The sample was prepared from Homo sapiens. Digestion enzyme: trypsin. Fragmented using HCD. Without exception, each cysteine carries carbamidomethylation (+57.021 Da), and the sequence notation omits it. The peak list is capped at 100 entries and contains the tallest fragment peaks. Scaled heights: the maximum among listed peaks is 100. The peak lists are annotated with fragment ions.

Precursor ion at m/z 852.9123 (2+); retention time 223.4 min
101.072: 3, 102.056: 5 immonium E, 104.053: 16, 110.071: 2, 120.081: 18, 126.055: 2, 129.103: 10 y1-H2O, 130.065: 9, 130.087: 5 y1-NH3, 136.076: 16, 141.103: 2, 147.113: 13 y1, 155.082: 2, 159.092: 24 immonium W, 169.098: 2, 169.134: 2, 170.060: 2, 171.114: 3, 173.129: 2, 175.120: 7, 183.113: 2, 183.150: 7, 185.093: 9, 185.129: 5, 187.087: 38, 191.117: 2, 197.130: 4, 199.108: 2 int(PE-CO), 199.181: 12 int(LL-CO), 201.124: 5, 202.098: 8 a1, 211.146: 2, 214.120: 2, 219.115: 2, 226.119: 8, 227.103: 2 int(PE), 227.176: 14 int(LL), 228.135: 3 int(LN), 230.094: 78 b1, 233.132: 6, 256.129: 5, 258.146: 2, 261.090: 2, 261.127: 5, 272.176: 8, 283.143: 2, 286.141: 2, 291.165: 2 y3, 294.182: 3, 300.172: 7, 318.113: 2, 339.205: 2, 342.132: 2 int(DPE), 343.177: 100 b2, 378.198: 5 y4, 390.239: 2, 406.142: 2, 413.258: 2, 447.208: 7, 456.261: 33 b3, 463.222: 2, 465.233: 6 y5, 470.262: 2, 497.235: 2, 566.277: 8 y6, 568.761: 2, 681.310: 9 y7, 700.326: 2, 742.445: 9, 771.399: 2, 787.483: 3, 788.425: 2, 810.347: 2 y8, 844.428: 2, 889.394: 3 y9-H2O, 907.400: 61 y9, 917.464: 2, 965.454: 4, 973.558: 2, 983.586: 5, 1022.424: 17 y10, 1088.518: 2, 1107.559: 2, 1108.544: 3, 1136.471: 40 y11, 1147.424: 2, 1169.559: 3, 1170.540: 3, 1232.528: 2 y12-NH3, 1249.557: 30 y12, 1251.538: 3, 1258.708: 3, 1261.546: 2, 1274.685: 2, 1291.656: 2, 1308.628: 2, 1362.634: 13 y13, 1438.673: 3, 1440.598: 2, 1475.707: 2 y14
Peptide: [Carbamyl]-WLLLNDPEDTSSGSK [confident]
Calculated monoisotopic mass: 1703.8002 Da
Matched intensity: 63%
Cleavages seen: 13 of 14
From protein: Myoferlin (MYOF, Q9NZM1)
Location: 299-313
Measured neutral mass: 1703.810 Da